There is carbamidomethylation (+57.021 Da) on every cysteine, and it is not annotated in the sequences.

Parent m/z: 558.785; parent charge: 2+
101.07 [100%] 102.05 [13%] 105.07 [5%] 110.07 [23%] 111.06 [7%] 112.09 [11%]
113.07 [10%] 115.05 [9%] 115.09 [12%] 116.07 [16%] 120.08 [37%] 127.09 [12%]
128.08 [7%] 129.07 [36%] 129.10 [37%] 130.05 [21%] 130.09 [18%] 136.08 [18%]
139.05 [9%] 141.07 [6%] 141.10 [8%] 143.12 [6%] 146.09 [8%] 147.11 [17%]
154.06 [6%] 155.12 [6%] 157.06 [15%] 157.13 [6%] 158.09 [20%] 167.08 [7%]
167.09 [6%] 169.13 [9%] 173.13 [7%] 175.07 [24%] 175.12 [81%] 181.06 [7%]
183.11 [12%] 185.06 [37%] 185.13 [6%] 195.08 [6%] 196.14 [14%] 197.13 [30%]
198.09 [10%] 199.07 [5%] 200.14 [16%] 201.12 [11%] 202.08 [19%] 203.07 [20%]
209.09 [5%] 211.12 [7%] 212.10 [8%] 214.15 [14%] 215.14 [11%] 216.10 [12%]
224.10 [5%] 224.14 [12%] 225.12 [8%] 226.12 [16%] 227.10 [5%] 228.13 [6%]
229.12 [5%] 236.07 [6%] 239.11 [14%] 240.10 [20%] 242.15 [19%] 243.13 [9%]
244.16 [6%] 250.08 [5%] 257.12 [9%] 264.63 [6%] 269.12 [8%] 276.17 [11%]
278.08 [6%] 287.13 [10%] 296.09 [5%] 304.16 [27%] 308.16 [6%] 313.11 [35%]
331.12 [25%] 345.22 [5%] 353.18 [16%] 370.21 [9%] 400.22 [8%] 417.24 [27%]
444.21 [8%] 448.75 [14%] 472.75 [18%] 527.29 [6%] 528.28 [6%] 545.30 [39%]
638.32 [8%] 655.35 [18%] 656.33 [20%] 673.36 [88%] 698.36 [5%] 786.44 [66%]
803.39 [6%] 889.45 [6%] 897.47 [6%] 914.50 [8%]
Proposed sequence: DSQIQQLER
Estimated probability: 99%
PTMs: none
Molecular formula: C45H77N15O18
Calculated monoisotopic mass: 1115.5571 Da
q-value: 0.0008
From protein: Major antigen (Bma-lfi-1.2, A0A4E9EQ38)
Stretches of unproven order: D1-S2
Fragment assignments:
101.07: imm Q
102.05: imm E
112.09: imm R-NH3
158.09: y1-NH3
175.07: a2
175.12: y1
185.06: b2-H2O
203.07: b2
287.13: y2-NH3
304.16: y2
313.11: b3-H2O
331.12: b3
370.21: internal QIQ
400.22: y3-NH3
417.24: y3
444.21: b4
448.75: y7-H2O++
527.29: y4-H2O
528.28: y4-NH3
545.30: y4
655.35: y5-H2O
656.33: y5-NH3
673.36: y5
786.44: y6
897.47: y7-NH3
914.50: y7

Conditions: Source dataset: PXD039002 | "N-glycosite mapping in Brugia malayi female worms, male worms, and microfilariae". The sample was obtained from Brugia malayi. Recorded for this sample: material: microfilariae; time: microfilariae; treatment: PNGase F deglycosylation in 18O water; extract: total tryptic peptides (no enrichment). Digestion was done with trypsin. Fragmentation was carried out by HCD, with Q Exactive as the instrument.